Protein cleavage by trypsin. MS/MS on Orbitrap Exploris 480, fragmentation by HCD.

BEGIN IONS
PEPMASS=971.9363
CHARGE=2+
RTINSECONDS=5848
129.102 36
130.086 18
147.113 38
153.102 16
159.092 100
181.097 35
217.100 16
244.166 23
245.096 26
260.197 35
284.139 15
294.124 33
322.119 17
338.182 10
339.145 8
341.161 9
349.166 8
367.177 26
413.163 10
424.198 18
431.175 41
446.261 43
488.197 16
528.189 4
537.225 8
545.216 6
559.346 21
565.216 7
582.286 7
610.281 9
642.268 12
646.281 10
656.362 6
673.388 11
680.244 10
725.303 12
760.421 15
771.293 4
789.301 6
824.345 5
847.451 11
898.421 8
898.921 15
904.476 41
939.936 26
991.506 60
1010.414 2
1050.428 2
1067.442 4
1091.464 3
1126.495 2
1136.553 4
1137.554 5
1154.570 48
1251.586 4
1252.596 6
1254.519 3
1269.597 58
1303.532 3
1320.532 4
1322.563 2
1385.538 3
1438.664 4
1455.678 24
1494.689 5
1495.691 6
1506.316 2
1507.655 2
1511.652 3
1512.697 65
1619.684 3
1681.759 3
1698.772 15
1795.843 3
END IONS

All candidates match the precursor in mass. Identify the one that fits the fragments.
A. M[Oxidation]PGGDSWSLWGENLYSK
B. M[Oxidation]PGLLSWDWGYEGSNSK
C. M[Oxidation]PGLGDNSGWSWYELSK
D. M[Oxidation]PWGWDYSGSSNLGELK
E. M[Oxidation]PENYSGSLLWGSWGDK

Choice D, M[Oxidation]PWGWDYSGSSNLGELK. The b and y ions that match come to 5 for A, 6 for B, 5 for C, 20 for D and 7 for E.

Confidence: very high, 99%
Fragment ions: imm W 159.092; y14 1512.697; y10 991.506; y12 1269.597; y11 1154.570; y4 446.261; b3 431.175; y9 904.476; y1 147.113; y1-H2O 129.102; b2-CH4SO 181.097; y2 260.197; b2 245.096; parent-CH4SO^2 939.936; b3-CH4SO 367.177; y13 1455.678; y5 559.346; b4-CH4SO 424.198; y1-NH3 130.086; a2 217.100; b4 488.197; y7 760.421; int(PW) 284.139; y16^2 13C 898.921; y15 1698.772; int(PWGWD) 642.268; b6-CH4SO 725.303; y8 847.451; y6 673.388; b3-H2O 413.163; b5-CH4SO 610.281; int(PWG) 341.161; y16^2 898.421; b6 789.301; y12-H2O 13C 1252.596; y14-H2O 13C 1495.691; int(WGWD) 545.216; y6-NH3 656.362; y14-H2O 1494.689; y11-H2O 13C 1137.554; y12-H2O 1251.586; y11-H2O 1136.553; b12-CH4SO 1320.532; b6-H2O 771.293; y15-NH3 1681.759; y16 1795.843; b15-CH4SO 1619.684